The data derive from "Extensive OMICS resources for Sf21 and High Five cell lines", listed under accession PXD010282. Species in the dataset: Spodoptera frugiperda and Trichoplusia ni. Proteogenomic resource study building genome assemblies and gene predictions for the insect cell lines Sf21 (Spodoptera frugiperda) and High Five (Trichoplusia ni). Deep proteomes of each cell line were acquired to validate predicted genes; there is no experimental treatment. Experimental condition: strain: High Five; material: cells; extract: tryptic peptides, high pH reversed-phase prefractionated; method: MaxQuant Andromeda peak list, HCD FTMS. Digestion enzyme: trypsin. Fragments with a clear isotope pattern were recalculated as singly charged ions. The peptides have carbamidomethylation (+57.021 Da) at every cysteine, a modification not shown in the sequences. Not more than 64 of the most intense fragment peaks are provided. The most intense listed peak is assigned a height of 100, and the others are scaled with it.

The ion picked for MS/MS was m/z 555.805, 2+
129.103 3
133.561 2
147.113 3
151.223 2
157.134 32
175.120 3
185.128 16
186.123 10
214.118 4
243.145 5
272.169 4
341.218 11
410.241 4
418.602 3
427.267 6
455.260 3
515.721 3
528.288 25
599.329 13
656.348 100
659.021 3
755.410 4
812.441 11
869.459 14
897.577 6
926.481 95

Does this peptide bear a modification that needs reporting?
No, nothing to report.

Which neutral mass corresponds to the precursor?
Evaluating 2 × (m/z − 1.00728) gives 1109.595 Da.

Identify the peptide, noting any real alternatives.
ALGGGVGAGAGAPR
Probability: 0.99

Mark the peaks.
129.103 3 none
133.561 2 none
147.113 3 none
151.223 2 none
157.134 32 a2
175.120 3 y1
185.128 16 b2
186.123 10 none
214.118 4 internal GGV
243.145 5 none
272.169 4 y2
341.218 11 none
410.241 4 none
418.602 3 none
427.267 6 a6
455.260 3 b6
515.721 3 none
528.288 25 y6
599.329 13 y7
656.348 100 y8
659.021 3 none
755.410 4 y9
812.441 11 y10
869.459 14 y11
897.577 6 none
926.481 95 y12